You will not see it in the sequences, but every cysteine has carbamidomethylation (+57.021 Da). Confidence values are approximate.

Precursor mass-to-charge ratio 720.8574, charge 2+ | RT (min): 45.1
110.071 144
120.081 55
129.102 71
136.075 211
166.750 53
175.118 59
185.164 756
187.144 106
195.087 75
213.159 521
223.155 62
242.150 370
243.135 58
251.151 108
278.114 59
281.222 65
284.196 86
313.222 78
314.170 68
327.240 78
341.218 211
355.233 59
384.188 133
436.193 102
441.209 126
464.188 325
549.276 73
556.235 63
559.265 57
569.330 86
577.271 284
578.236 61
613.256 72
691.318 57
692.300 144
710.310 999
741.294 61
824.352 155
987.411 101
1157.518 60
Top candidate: VLAGLYNPGDGHID (99%)
PTMs: none | Molecular formula: C64H97N17O21 | Explained intensity: 82% | Source protein: Dimethylglycine dehydrogenase, mitochondrial (DMGDH, Q9UI17) | Residues: 181-194 | Observed mass: 1439.700 Da | Order not fixed by the main ion series: V1-L2, H12-D14
Fragment matches:
  710.310 y7+
  185.164 a2+
  213.159 b2+
  242.150 int(LAG)
  464.188 int(PGDGH)
  577.271 int(PGDGHI)
  136.075 imm. Y
  341.218 b4+
  824.352 y8+
  110.071 imm. H
  692.300 y7-H2O+
  384.188 y3+
  441.209 y4+
  251.151 int(HI)
  987.411 y9+
  284.196 b3+
  313.222 a4+
  195.087 int(GH)
  613.256 y6+
  556.235 y5+
  223.155 int(HI-CO)
  1157.518 y11+
  278.114 int(YN)
  355.233 int(LAGL)

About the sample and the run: Source species: Homo sapiens. Sample conditions: clinical group: histologically normal; time: adult; material: liver; extract: basic reversed-phase peptide fractionation; method: basic reversed-phase fractionation, LTQ Orbitrap Velos; fraction: 20. The data were collected using HCD fragmentation.